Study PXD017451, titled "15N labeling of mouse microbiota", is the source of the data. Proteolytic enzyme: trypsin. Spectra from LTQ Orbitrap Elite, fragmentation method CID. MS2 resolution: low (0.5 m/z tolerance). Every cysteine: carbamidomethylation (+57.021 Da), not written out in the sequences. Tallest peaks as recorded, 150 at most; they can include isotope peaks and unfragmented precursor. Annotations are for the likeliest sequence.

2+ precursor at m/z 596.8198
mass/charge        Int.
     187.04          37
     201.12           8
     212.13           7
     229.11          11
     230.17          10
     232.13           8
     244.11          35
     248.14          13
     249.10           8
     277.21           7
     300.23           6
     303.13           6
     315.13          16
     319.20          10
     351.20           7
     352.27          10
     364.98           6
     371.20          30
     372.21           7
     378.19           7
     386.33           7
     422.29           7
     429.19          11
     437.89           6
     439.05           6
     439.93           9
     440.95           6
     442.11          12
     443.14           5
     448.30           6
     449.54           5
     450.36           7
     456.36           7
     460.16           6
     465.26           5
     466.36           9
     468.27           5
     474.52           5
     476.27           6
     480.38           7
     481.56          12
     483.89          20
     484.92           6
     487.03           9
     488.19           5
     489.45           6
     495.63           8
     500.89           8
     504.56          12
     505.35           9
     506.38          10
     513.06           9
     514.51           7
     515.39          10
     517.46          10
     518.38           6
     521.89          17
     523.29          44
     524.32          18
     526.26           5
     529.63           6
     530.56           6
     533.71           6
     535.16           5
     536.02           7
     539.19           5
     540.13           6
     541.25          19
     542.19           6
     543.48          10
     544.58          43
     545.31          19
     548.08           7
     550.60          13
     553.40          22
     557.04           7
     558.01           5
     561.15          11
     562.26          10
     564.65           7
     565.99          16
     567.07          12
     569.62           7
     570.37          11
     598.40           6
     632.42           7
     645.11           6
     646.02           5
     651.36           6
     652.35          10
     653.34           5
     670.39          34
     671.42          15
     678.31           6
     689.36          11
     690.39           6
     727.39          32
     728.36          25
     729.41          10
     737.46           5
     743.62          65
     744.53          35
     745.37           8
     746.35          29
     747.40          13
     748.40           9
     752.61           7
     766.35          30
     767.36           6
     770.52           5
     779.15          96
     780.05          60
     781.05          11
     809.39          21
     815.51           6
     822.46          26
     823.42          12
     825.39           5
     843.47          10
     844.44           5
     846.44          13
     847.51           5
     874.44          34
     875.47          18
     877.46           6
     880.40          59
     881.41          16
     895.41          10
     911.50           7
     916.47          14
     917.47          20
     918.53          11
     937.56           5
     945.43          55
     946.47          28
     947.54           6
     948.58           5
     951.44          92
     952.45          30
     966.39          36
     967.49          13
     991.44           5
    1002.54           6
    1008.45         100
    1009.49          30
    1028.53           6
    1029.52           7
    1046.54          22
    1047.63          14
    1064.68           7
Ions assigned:
ion	m/z
y2	248.14
y3	319.20
y4	466.36
y5	523.29
y6	652.35
y8	822.46
y9	937.56
b3	371.20
b4	442.11
b5	541.25
b6	670.39
b7	727.39
b8	874.44
b9	945.43
b10	1046.54
y4-H2O	448.30
b10-H2O	1028.53
b10-NH3	1029.52
b3 13C	372.21
b5 13C	542.19
b6 13C	671.42
y8 13C	823.42
b8 13C	875.47
b9 13C	946.47
b10 13C	1047.63
Putative peptide: RVDAVEGFATK - confident
Modified residues: none; Calculated mass: 1191.6248 Da; Precursor error: +0.2 ppm; Matched intensity: 21%; Cleavages seen: 9 of 10; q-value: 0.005